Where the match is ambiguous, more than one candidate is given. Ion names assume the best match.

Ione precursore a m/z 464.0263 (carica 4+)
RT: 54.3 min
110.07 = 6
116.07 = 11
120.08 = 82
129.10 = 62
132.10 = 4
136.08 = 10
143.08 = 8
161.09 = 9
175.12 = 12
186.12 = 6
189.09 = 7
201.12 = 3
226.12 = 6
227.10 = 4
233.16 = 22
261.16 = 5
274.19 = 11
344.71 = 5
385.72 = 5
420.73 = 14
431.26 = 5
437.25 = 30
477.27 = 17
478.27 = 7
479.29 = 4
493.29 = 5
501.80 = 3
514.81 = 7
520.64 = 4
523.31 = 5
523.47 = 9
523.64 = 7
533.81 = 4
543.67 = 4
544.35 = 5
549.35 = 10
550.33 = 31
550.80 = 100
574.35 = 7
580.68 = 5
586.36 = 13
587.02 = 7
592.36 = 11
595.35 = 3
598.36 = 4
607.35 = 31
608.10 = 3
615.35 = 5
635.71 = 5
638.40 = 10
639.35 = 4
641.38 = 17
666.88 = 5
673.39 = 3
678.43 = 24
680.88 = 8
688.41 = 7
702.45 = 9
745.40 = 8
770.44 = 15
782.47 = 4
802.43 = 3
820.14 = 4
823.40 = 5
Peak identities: y1 +L at 132.10, y4 +NGK at 431.26, y5 +L at 544.35, y6 +E at 673.39, y7 +P at 770.44, y7^2 at 385.72, b2 +ST at 189.09, b14^3 at 437.25, b11-17^2 at 477.27, b12-17^2 at 533.81, a2 at 161.09
Likeliest peptide: STGAAKAVGKVIPELNGKL
How sure: weak
Next best: STGAAKAVGKVLPELNGKL (weak)
The I/L forms fit the peaks equally well.
Precursor neutral mass: 1852.076 Da

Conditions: Species listed for the study: Escherichia coli and Homo sapiens. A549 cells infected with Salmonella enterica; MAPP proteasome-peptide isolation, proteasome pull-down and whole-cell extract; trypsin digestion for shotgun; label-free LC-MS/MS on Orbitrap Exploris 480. Recorded for this sample: strain: A549; material: cells. No protease was used to prepare these peptides. Fragment spectra were generated by HCD and measured on Orbitrap Exploris 480.